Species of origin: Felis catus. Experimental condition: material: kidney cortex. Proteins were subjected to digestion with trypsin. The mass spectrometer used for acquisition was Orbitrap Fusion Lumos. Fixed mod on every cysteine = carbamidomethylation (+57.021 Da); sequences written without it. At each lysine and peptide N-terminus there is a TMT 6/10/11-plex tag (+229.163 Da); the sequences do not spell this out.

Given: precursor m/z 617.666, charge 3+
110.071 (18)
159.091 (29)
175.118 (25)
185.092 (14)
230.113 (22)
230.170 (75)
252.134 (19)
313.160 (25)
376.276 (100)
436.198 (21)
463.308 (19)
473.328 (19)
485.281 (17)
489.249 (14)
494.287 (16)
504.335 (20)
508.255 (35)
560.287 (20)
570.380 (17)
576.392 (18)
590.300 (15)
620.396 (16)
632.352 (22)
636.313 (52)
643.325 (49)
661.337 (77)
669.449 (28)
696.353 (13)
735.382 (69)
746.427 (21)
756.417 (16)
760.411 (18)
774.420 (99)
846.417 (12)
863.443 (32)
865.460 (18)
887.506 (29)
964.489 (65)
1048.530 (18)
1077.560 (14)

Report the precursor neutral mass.
Mass (neutral) 1849.976 Da, computed as (m/z − 1.00728) × 3.

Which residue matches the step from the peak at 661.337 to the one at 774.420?
Observed 113.083, residue mass 113.084, matched to leucine or isoleucine (L/I).

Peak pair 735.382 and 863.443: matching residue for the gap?
Observed 128.061, residue mass 128.059, matched to glutamine (Q).

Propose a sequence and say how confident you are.
DNTTLLTQVQTTMR
How sure: very high
Close rivals: none

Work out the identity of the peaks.
175.118 [y(1)+]; 230.113 [internal TQ]; 230.170 [cleaved tag]; 508.255 [y(4)+]; 560.287 [b(3)+]; 636.313 [y(5)+]; 643.325 [b(4)-H2O+]; 661.337 [b(4)+]; 735.382 [y(6)+]; 746.427 [a(5)+]; 774.420 [b(5)+]; 846.417 [y(7)-NH3+]; 863.443 [y(7)+]; 887.506 [b(6)+]; 964.489 [y(8)+]

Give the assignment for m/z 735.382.
The ion at m/z 735.382 is y(6)+, corresponding to the last 6 residues (VQTTMR), charge 1+.

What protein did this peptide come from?
Dynactin subunit 2 (DCTN2, A0ABI7YXV2), residues 370 to 383.

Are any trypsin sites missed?
No site was missed.